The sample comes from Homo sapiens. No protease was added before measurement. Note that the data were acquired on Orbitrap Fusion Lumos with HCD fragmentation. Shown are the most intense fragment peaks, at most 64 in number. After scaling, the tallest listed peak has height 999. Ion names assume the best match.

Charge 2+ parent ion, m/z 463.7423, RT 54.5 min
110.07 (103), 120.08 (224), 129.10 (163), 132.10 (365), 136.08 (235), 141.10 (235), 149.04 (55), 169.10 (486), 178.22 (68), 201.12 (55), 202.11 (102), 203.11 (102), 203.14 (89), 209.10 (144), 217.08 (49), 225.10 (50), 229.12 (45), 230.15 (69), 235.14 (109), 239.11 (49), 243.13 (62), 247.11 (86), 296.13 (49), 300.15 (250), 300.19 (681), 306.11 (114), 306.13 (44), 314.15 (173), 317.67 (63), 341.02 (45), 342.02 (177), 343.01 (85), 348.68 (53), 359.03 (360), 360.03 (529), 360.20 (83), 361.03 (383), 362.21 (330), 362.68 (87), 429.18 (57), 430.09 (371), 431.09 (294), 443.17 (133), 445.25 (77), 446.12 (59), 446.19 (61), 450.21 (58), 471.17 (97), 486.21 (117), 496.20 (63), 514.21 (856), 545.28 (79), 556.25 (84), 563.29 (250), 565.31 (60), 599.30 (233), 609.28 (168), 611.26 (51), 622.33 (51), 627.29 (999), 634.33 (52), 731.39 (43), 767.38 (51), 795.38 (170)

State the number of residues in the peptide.
The peptide is 9 residues long.

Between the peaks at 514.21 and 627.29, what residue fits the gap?
For a gap of 113.08, the match is leucine or isoleucine (L/I), with residue mass 113.08.

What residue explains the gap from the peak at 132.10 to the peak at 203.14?
Observed 71.04, residue mass 71.04, matched to alanine (A).

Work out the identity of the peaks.
132.10  y1 +L
203.14  y2 +A
300.19  y3 +P
209.10  b2 +AH
296.13  b3 +S
443.17  b4 +M(ox)
514.21  b5 +A
627.29  b6 +L
314.15  b6^2
362.68  b7^2 +P
795.38  b8 +A
450.21  b5-CH4SO
496.20  b5-H2O
563.29  b6-CH4SO
609.28  b6-H2O
731.39  b8-CH4SO
486.21  a5
599.30  a6
767.38  a8
306.11  int SM(ox)A
110.07  immonium H

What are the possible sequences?
AHSM(ox)ALPAL
Est. probability: 0.99

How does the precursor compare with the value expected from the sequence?
The deviation from the calculated m/z of 463.7418 is +1.0 ppm.